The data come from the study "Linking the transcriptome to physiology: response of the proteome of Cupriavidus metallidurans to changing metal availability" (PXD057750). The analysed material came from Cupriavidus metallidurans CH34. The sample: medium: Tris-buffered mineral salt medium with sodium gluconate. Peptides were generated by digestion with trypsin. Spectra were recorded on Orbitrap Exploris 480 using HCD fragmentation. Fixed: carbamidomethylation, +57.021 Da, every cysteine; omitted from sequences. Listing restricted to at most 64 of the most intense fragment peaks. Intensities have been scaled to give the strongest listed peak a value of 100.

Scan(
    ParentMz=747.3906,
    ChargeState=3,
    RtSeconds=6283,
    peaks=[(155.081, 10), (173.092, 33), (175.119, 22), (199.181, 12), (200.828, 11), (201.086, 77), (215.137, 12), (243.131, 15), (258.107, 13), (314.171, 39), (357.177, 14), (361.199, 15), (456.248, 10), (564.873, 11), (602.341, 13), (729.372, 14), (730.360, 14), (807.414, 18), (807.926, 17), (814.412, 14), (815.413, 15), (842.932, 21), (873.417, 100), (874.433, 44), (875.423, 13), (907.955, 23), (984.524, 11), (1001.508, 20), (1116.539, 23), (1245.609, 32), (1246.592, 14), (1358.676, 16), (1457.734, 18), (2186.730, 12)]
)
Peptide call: AELLEAGVVLEDKPGGATEWR (secure, 99%)
Modified residues: none | Formula: C99H158N26O33 | Calculated monoisotopic mass: 2239.1485 Da | Intensity explained: 64% | Cleavages seen: 11 of 20 | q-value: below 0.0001 | Source protein: Cysteine--tRNA ligase (cysS, Q1LPF5)
Assigned peaks: int PG (155.081), a2+ (173.092), y1+ (175.119), b2+ (201.086), int EL-CO (215.137), int EL (243.131), int EAG (258.107), b3+ (314.171), int EAGV (357.177), y2+ (361.199), y13++ (729.372), y15++ (807.414), y16++ (842.932), y8+ (873.417), y9+ (1001.508), y10+ (1116.539), y12+ (1358.676), y13+ (1457.734)